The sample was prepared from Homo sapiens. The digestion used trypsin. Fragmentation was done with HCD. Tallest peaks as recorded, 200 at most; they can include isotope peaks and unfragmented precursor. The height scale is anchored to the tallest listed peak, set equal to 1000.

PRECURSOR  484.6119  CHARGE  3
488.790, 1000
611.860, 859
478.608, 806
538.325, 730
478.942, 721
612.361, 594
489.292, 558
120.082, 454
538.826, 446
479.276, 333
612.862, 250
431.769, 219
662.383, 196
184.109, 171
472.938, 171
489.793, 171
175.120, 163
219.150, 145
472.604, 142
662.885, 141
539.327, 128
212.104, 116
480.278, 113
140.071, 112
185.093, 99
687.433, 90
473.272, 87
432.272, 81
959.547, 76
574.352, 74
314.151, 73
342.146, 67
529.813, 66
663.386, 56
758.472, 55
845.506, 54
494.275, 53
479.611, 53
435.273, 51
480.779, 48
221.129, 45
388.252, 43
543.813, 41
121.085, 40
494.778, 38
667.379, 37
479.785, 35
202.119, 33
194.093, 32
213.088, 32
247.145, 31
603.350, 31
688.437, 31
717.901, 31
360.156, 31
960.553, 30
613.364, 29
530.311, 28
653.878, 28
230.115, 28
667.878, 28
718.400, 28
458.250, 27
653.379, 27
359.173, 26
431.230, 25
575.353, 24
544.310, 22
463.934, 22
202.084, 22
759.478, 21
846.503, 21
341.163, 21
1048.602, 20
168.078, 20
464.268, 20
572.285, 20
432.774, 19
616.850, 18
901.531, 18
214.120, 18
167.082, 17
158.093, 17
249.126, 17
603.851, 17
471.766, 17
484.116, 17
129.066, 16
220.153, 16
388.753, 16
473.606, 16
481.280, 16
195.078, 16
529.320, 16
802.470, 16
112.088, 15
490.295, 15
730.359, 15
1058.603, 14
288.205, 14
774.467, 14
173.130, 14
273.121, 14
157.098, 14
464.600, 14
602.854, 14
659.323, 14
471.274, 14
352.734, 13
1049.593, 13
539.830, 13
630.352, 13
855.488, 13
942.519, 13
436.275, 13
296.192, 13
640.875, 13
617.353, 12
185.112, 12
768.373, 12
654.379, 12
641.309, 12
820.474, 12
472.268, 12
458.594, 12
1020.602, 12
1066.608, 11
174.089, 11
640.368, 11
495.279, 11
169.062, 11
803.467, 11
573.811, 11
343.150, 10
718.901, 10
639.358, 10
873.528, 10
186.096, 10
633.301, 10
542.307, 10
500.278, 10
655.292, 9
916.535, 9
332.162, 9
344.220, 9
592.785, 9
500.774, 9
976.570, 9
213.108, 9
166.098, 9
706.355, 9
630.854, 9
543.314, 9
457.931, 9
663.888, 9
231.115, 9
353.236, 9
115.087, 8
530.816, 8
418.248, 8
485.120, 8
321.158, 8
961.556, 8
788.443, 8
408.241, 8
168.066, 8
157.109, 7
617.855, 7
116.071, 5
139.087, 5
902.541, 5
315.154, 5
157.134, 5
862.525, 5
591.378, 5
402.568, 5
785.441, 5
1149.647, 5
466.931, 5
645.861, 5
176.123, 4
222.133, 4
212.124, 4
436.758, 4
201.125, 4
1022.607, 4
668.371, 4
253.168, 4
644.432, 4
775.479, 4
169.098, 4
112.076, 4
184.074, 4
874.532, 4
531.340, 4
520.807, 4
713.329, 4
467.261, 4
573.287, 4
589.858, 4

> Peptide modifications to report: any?
No reportable modification.

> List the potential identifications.
QTFVNSAIRFLR (high, 99%)

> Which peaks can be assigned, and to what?
112.088 [immonium R-NH3] | 120.082 [immonium F] | 121.085 [immonium F iso1] | 157.109 [y1-H2O] | 158.093 [y1-NH3] | 174.089 [int NS-CO] | 175.120 [y1] | 176.123 [y1 iso1] | 184.074 [int NS-H2O] | 202.084 [int NS] | 202.119 [a2] | 212.104 [b2-H2O] | 213.088 [b2-NH3] | 213.108 [b2-H2O iso1] | 214.120 [int VN] | 219.150 [int FV-CO] | 220.153 [int FV-CO iso1] | 221.129 [int TF-CO] | 222.133 [int TF-CO iso1] | 230.115 [b2] | 231.115 [int TF-H2O] | 247.145 [int FV] | 249.126 [int TF] | 273.121 [int NSA] | 288.205 [y2] | 296.192 [y4++] | 344.220 [y5-NH3++] | 352.734 [y5++] | 353.236 [y5++ iso1] | 359.173 [b3-H2O] | 360.156 [b3-NH3] | 388.252 [y6++] | 388.753 [y6++ iso1] | 408.241 [y10+++] | 418.248 [y3-NH3] | 431.769 [y7++] | 432.272 [y7++ iso1] | 432.774 [y7++ iso2] | 435.273 [y3] | 436.275 [y3 iso1] | 478.608 [precursor-H2O+++] | 478.942 [precursor-H2O+++ iso1] | 479.276 [precursor-H2O+++ iso2] | 479.611 [precursor-H2O+++ iso3] | 479.785 [y8-H2O++] | 488.790 [y8++] | 489.292 [y8++ iso1] | 489.793 [y8++ iso2] | 490.295 [y8++ iso3] | 500.278 [b9-H2O++] | 529.320 [y9-H2O++] | 529.813 [y9-NH3++] | 530.311 [y9-NH3++ iso1] | 530.816 [y9-NH3++ iso2] | 538.325 [y9++] | 538.826 [y9++ iso1] | 539.327 [y9++ iso2] | 539.830 [y9++ iso3] | 572.285 [b5-H2O] | 573.287 [b5-H2O iso1] | 573.811 [b10-H2O++] | 574.352 [y4-NH3] | 575.353 [y4-NH3 iso1] | 591.378 [y4] | 602.854 [y10-H2O++] | 603.350 [y10-NH3++] | 603.851 [y10-NH3++ iso1] | 611.860 [y10++] | 612.361 [y10++ iso1] | 612.862 [y10++ iso2] | 613.364 [y10++ iso3] | 630.352 [b11-H2O++] | 630.854 [b11-H2O++ iso1] | 639.358 [b11++] | 653.379 [y11-H2O++] | 653.878 [y11-H2O++ iso1] | 654.379 [y11-H2O++ iso2] | 659.323 [b6-H2O] | 662.383 [y11++] | 662.885 [y11++ iso1] | 663.386 [y11++ iso2] | 663.888 [y11++ iso3] | 687.433 [y5-NH3] | 688.437 [y5-NH3 iso1] | 730.359 [b7-H2O] | 758.472 [y6-NH3] | 759.478 [y6-NH3 iso1] | 845.506 [y7-NH3] | 846.503 [y7-NH3 iso1] | 862.525 [y7] | 959.547 [y8-NH3] | 960.553 [y8-NH3 iso1] | 961.556 [y8-NH3 iso2] | 976.570 [y8]